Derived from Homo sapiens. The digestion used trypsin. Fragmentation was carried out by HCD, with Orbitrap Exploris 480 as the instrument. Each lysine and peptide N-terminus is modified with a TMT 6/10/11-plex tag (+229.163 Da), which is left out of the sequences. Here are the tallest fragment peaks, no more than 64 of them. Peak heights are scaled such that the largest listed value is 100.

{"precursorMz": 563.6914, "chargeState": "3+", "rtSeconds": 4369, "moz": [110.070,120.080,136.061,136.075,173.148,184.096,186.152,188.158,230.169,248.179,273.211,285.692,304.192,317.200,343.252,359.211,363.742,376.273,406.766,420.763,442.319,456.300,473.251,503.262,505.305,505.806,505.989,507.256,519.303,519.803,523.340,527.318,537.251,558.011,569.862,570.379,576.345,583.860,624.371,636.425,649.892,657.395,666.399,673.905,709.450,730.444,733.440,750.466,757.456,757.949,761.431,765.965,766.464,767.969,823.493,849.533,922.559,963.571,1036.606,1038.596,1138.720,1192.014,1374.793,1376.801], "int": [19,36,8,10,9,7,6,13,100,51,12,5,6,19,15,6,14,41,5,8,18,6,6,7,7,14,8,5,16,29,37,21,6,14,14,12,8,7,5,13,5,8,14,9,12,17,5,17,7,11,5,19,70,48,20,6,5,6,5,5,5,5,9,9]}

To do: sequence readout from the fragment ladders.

The precursor m/z of 563.6914 at charge 3+ translates to a neutral mass of 1688.052 Da.

y-ion series, C-terminus onward, starting at 19.018 (water plus a proton):
y1 376.273: +357.255 = K(+229.16)
y2 523.340: +147.067 = F
y3 636.425: +113.085 = L/I
y4 750.466: +114.041 = N
y5 849.533: +99.067 = V
y6 963.571: +114.038 = N
Difference between MH+ and the last y ion: 725.49 = a gap, left open

b series from the N-terminal end, starting value H+ (1.007):
b1 343.252: +342.245 = L/I with the terminal +229.16
b2 442.319: +99.067 = V
b3 570.379: +128.060 = Q

b 570.379 plus y 963.571 differs from the neutral mass plus two protons by 156.12 = R

Peptide: LVQRNVNIFK | calculated mass: 1688.050 Da. Caveat: nothing in these steps tells L from I.

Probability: 99%
Assigned peaks: 120.080 = immonium F, 230.169 = tag ion, 343.252 = b1, 363.742 = b4²⁺, 376.273 = y1, 420.763 = b5²⁺, 442.319 = b2, 523.340 = y2, 527.318 = b7²⁺, 558.011 = precursor-NH3³⁺, 570.379 = b3, 583.860 = b8²⁺, 624.371 = y8²⁺, 636.425 = y3, 657.395 = b9²⁺, 673.905 = y9²⁺, 709.450 = b4-NH3, 733.440 = y4-NH3, 750.466 = y4, 823.493 = b5-NH3, 849.533 = y5, 922.559 = b6-NH3, 963.571 = y6, 1036.606 = b7-NH3